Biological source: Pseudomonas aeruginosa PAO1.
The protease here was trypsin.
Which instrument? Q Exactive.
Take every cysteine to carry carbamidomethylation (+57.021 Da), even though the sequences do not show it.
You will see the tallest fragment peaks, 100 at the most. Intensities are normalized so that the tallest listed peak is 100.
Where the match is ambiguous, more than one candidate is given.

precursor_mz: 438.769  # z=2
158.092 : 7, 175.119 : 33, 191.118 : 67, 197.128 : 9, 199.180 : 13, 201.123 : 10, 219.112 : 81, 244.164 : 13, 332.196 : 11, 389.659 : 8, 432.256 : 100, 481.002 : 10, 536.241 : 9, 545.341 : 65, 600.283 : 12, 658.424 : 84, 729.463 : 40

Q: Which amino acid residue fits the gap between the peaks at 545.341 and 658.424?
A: The match is leucine or isoleucine (L/I): gap 113.083, residue mass 113.084.

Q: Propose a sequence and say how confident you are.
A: FALLGSLR
Confidence: almost certain

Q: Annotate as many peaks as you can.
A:
175.119: y1
432.256: y4
545.341: y5
658.424: y6
729.463: y7
219.112: b2
332.196: b3
158.092: y1-NH3
191.118: a2
201.123: int SL